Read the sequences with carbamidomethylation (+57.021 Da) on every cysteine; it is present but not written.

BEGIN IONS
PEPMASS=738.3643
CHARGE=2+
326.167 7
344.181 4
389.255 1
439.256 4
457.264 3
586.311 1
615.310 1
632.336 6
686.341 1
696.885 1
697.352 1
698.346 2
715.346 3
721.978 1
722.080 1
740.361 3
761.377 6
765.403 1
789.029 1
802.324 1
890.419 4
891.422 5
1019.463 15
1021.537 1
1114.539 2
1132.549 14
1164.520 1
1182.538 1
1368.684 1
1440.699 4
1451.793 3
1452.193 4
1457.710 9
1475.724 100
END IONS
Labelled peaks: 326.167 is b(2)-H2O, 344.181 is b(2), 389.255 is y(3), 439.256 is b(3)-H2O, 457.264 is b(3), 586.311 is b(4), 615.310 is y(5)-NH3, 632.336 is y(5), 715.346 is b(5), 761.377 is y(6), 890.419 is y(7), 1019.463 is y(8), 1114.539 is y(9)-H2O, 1132.549 is y(9), 1182.538 is b(9)-H2O, 1475.724 is precursor
Suggested sequence: EK[hydroxyisobutyryl]LEEEENLTR
Chance of being right: 90%
Next best: nothing close
Mods: hydroxyisobutyrylation on K2 | Calculated mass: 1474.7151 Da | Share of listed intensity explained: 80% | From protein: Leucine zipper protein 1 (Luzp1, Q8R4U7) | Protein positions: 94-104 | Measured neutral mass: 1474.714 Da | Residues the ladder does not order: E1-K2, E7-N8, L9-R11

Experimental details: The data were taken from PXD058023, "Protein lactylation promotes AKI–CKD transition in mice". The sample comes from Mus musculus. Experimental condition: material: kidney. Protease: trypsin. Spectra from timsTOF Pro. Charge deconvolution was applied to those fragments whose charge was readable.